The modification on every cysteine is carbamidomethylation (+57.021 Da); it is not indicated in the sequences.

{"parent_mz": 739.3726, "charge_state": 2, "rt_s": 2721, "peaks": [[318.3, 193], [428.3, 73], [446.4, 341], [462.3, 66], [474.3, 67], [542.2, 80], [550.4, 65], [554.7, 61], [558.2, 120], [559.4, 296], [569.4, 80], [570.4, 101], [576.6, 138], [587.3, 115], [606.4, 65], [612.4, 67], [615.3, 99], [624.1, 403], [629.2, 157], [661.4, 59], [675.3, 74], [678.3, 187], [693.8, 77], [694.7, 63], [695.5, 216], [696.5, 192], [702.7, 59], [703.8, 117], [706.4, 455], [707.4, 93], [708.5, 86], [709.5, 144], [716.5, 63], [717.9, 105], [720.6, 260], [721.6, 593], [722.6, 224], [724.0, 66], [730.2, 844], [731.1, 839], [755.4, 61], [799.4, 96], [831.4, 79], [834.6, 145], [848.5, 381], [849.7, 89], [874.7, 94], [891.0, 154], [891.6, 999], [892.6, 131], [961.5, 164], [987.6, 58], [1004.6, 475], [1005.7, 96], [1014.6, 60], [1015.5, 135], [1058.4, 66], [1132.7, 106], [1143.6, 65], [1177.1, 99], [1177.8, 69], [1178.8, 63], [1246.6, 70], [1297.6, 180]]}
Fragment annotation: 318.3 = y2, 446.4 = y3, 559.4 = y4, 706.4 = y5, 834.6 = y6, 891.6 = y7, 1004.6 = y8, 1132.7 = y9, 1246.6 = y10, 624.1 = y10++, 474.3 = b4, 587.3 = b5, 1297.6 = b11, 428.3 = y3-H2O, 987.6 = y8-NH3, 569.4 = b5-H2O, 570.4 = b5-NH3, 755.4 = b7-NH3, 1014.6 = b9-H2O, 1015.5 = b9-NH3, 1143.6 = b10-NH3, 730.2 = precursor-H2O++, 707.4 = y5 M+1, 892.6 = y7 M+1, 1005.7 = y8 M+1
Best match: ACNQLGQFLQHR(+6.02) - secure
Modified residues: a heavy SILAC label on R12
Precursor mass error: -3.0 ppm
Bonds covered: 10 of 11
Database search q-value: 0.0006
Neutral mass: 1476.731 Da
Stretches of unproven order: A1-C2

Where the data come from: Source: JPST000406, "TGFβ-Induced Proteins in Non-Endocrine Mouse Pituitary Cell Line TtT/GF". Source species: Mus musculus. Digest: trypsin. The instrument was LTQ Orbitrap. Fragment m/z values are accurate only to about 0.5.